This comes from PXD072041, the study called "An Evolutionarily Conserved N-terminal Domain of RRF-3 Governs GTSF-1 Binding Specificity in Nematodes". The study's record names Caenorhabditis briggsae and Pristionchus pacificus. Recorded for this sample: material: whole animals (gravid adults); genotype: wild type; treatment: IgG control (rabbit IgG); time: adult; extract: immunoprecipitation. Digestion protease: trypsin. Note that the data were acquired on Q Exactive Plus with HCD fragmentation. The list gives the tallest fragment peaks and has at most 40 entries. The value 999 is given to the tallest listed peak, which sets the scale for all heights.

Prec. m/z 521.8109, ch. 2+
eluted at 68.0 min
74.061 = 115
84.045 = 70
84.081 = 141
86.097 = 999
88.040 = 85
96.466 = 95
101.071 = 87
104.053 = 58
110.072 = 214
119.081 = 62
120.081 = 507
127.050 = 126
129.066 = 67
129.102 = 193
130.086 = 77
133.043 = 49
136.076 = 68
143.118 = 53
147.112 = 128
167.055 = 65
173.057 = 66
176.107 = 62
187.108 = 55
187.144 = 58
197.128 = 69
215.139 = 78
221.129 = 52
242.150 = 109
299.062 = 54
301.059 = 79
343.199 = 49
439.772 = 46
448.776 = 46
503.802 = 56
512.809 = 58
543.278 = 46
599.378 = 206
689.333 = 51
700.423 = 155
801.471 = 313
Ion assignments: y1 = 147.112 | y5 = 599.378 | y6 = 700.423 | y7 = 801.471 | b2 = 129.066 | b3 = 242.150 | b4 = 343.199 | y1-H2O = 129.102 | y1-NH3 = 130.086 | y8-H2O^2 = 448.776 | a2 = 101.071 | precursor-H2O^2 = 512.809 | internal LT-CO = 187.144 | internal LT-H2O = 197.128 | internal LT = 215.139 | immonium T = 74.061 | immonium E-H2O = 84.045 | immonium K-NH3 = 84.081 | immonium L/I = 86.097
Plausible peptides:
* AGLTTPLLEK, near certain
Elemental formula: C47H83N11O15; Theoretical neutral mass: 1041.6070 Da; Error: +0.2 ppm; Explained intensity: 61%; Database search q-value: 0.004; Observed mass: 1041.607 Da; Residues whose order the peaks leave open: A1-G2, P6-E9